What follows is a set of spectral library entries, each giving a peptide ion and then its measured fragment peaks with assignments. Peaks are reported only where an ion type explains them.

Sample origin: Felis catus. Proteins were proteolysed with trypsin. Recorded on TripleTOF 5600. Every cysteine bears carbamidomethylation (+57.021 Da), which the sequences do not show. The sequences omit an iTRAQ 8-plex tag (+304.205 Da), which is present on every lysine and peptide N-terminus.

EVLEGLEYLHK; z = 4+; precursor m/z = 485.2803
110.071	29	imm. H
136.075	10	imm. Y
282.143	6	int LEG-H2O
300.156	14	int LEG
305.212	13	cleaved tag
406.198	3	int LEY
414.216	3	int YLH
429.196	2	int EGLE
432.770	3	y4(2+)
434.257	100	b1
451.318	48	y1
497.293	3	y5(2+)
505.323	6	a2
515.317	3	b2-H2O
533.324	41	b2
570.363	3	y2-H2O
588.373	15	y2
646.399	5	b3
701.466	4	y3
864.522	5	y4
1163.670	7	y7
Chance of being right: 99%

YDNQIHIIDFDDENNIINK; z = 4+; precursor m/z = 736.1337
110.070	59	imm. H
136.074	35	imm. Y
305.211	51	cleaved tag
440.279	8	a1
451.318	100	y1
468.284	15	b1
538.274	34	b6(2+)
565.360	77	y2
583.302	20	b2
594.825	17	b7(2+)
661.413	9	y3-NH3
678.456	77	y3
797.404	9	a4
807.396	10	b4-H2O
825.403	19	b4
825.422	22	y18(3+)
897.445	17	b12(2+)
938.497	40	b5
1301.706	16	b8
1416.722	38	b9
1563.828	12	b10
1678.828	19	b11
1922.895	21	b13
2151.026	26	b15
Chance of being right: 99%

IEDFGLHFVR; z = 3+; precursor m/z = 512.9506
102.056	9	imm. E
110.072	100	imm. H
112.088	6	imm. R-NH3
158.093	11	y1-NH3
175.119	60	y1
205.096	5	int FG
219.149	24	int FV-CO
223.154	5	int LH-CO
227.066	7	int ED-H2O
245.078	7	int ED
247.143	9	int FV
251.150	11	int LH
257.139	24	int HF-CO
257.160	7	y2-NH3
263.102	5	int DF
274.188	22	y2
285.135	37	int HF
305.210	70	cleaved tag
308.174	24	int GLH
384.202	6	int HFV
390.301	16	a1
398.217	7	int LHF
404.226	11	y3-NH3
418.295	77	b1
421.255	90	y3
455.236	9	int FGLH
519.346	4	a2
541.284	15	y4-NH3
547.341	32	b2
558.314	37	y4
662.363	91	b3
671.410	7	y5
728.429	39	y6
809.425	9	b4
866.441	24	b5
875.495	10	y7
979.535	5	b6
990.507	7	y8
1119.546	6	y9
Chance of being right: 99%

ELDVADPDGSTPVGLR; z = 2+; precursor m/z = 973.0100
158.092	2	y1-NH3
175.118	10	y1
254.151	2	int PVG
271.177	2	y2-NH3
288.206	2	y2
328.198	4	y3-NH3
345.222	3	y3
367.236	2	int PVGL
406.257	2	a1
434.255	31	b1
519.352	3	a2
524.319	6	y5-NH3
541.346	5	y5
662.358	33	b3
729.428	2	y7
761.443	8	b4
768.433	4	y8-H2O
786.446	64	y8
832.458	8	b5
929.497	4	b6-H2O
947.506	64	b6
980.533	2	y10-H2O
998.528	100	y10
1113.549	5	y11
1159.589	7	b8
1184.592	3	y12
1283.652	9	y13
1386.669	2	b11-H2O
1398.690	5	y14
Chance of being right: 99%

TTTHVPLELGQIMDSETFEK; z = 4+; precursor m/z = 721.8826
104.054	4	imm. M
110.072	15	imm. H
169.135	3	int VP-CO
183.150	15	int PL-CO
186.089	10	int GQ
189.088	3	int SE-CO
197.129	4	int VP
199.072	4	int SE-H2O
203.068	3	int DS
211.145	16	int PL
215.140	3	int LE-CO
217.082	5	int SE
221.130	13	int TF-CO
243.135	4	int LE
247.076	5	int MD
249.124	7	int TF
277.118	3	int FE
299.173	9	int LGQ
305.211	8	cleaved tag
340.189	30	int PLE
360.159	4	int IMD
364.207	4	b4-H2O(2+)
406.255	8	b1
451.317	46	y1
453.272	14	int PLEL
489.298	4	b2-H2O
507.305	5	b2
562.346	14	y2-H2O
580.361	31	y2
590.345	17	b3-H2O
608.354	21	b3
638.351	14	int PLELGQ
717.391	2	p-H2O(4+)
717.415	19	a4
745.414	17	b4
826.459	4	b5-H2O
828.481	7	y4
844.482	100	b5
941.535	5	b6
1155.668	3	a8
1159.573	3	y7
1183.657	37	b8
1296.750	11	b9
1353.772	9	b10
1481.820	32	b11
1594.915	4	b12
Chance of being right: 99%

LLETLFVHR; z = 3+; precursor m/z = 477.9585
102.057	10	imm. E
110.074	54	imm. H
158.094	9	y1-NH3
175.121	65	y1
295.153	36	y2-NH3
312.173	13	y2
362.214	9	int TLF
384.208	11	int FVH
390.297	30	a1
411.248	37	y3
418.290	100	b1
503.385	9	a2
531.377	46	b2
541.291	9	y4-NH3
558.320	77	y4
620.373	17	b8-H2O(2+)
660.413	16	b3
671.411	17	y5
743.459	19	b4-H2O
761.485	8	b4
772.458	25	y6
901.503	12	y7
Chance of being right: 99%